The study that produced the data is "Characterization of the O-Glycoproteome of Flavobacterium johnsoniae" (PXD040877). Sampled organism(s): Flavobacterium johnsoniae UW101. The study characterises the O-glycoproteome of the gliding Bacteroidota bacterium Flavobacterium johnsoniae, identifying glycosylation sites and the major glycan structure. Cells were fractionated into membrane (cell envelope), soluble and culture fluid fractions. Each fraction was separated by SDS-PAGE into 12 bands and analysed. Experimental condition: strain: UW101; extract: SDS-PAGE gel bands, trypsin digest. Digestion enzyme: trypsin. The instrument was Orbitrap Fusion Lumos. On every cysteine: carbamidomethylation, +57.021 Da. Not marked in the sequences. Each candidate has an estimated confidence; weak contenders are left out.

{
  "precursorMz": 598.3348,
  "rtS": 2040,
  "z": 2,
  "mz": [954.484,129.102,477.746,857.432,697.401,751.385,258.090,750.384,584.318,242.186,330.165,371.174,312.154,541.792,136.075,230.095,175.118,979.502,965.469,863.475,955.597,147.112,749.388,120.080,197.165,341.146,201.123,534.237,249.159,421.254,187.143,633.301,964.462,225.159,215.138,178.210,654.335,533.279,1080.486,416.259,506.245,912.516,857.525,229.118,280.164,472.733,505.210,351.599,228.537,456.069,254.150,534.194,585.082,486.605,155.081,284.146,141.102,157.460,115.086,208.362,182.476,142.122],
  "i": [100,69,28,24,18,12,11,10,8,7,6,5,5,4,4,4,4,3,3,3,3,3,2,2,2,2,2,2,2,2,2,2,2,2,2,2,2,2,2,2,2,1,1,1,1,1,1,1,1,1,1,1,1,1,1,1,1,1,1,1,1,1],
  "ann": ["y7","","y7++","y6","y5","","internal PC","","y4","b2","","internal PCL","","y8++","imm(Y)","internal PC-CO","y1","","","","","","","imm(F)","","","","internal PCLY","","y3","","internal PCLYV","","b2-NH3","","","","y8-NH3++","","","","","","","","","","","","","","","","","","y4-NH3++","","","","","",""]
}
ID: LKPCLYVFR - firm
Mods: only the fixed ones; Molecular formula: C57H90N14O12S; Backbone bonds with an ion: 7 of 8; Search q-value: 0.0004; Organism: Flavobacterium johnsoniae; Order not fixed by the main ion series: V7-F8